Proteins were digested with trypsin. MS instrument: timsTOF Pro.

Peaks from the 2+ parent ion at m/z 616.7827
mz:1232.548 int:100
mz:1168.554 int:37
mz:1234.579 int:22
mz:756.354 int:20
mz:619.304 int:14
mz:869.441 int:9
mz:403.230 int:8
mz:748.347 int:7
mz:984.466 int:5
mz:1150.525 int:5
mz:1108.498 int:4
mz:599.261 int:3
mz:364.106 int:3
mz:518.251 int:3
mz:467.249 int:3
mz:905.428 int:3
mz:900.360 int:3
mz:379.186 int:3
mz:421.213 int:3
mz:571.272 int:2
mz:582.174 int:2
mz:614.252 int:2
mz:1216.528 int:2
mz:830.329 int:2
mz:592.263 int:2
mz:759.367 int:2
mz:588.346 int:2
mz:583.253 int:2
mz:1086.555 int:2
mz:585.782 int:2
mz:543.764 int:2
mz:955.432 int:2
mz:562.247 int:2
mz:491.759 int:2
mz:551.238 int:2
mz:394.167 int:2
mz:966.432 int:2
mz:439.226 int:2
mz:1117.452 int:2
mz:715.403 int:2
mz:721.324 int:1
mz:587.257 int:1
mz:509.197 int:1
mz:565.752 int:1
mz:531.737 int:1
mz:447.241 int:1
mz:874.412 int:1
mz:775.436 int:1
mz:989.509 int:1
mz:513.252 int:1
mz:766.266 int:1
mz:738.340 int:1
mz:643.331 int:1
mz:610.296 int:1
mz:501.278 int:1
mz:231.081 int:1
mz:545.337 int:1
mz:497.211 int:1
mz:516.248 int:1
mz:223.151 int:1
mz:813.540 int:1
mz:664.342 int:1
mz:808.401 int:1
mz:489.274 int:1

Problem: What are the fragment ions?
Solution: b2-18 at 231.081, y3 at 403.230, y4 at 518.251, b5 at 614.252, y5 at 619.304, y6-18 at 738.340, y6 at 756.354, b7 at 830.329, y7 at 869.441, y8 at 984.466, parent at 1232.548

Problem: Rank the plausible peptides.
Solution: {"M(+15.99)TDLHTDVER": "confident"}

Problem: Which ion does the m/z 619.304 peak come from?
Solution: The peak at m/z 619.304 is y5: the last 5 residues (TDVER), charge 1+.